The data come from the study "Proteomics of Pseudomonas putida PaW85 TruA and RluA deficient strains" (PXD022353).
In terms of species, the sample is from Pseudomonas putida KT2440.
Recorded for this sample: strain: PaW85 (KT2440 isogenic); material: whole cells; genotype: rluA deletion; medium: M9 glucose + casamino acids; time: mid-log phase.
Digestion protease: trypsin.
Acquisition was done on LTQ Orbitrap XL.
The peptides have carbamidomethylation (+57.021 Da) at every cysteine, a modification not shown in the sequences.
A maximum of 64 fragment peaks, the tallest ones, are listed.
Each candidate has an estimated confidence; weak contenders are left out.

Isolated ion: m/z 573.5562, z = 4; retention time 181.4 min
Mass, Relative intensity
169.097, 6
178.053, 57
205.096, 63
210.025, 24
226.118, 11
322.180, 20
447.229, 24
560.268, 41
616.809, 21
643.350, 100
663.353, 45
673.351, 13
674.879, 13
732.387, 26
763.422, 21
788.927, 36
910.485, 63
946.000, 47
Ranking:
  FGVPAGWLDADRHILPVNGTR, very likely, 90%
PTMs: none | Elemental formula: C104H159N31O28 | Precursor mass error: -0.6 ppm | Backbone bonds with an ion: 9 of 20 | Protein's organism: Pseudomonas putida | Observed mass: 2290.196 Da | Residues the ladder does not order: F1-G2, G6-W7, A10-L15, P16-V17, N18-R21
Ions assigned:
ion	m/z
int(PA)	169.097
b2	205.096
int(PAG)	226.118
y6^2	322.180
y4	447.229
y6	643.350
y18^3	663.353
y12^2	674.879
y13^2	732.387
y14^2	788.927
y16^2	910.485
y17^2	946.000